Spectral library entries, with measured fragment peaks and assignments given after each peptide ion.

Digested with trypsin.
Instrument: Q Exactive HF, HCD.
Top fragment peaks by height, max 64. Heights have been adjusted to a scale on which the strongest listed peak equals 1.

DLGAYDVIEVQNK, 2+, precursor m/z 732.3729
1363.0955  0.08
1252.1643  0.08
1236.6177  0.11
1235.6323  0.16 y11
1108.6858  0.35
1107.5663  0.28 y9
944.5096  0.36 y8
927.4923  0.13 y8-NH3
898.5388  0.11
829.4800  0.21 y7
799.4639  0.43
730.4180  0.48 y6
649.8034  0.07
642.2302  0.08
617.3302  0.30 y5
599.3134  0.08 y5-H2O
544.0512  0.06
488.2835  0.32 y4
470.2622  0.07 IEVQ internal
463.1511  0.13
457.2293  0.07 DVIE internal
423.5288  0.09
407.1544  0.12 GAYD internal
389.2150  0.25 y3
372.1897  0.19 y3-NH3
371.2037  0.17 y3-H2O
357.1778  0.31 b4
339.1668  0.08 b4-H2O
329.1856  0.09 a4
311.1721  0.14
286.1396  1.00 b3
279.0974  0.13 YD internal
268.1297  0.07 b3-H2O
261.1566  0.20 y2
258.1093  0.14
258.0630  0.06
244.1306  0.08 y2-NH3
243.8228  0.06
229.1180  0.45 b2
211.1431  0.09
201.1233  0.96 a2
197.1270  0.12
183.1492  0.12
183.0757  0.09
175.1189  0.07
169.1333  0.12
136.0754  0.24 imm Y
131.2028  0.07
129.1019  0.22 y1-H2O
P(correct): 0.99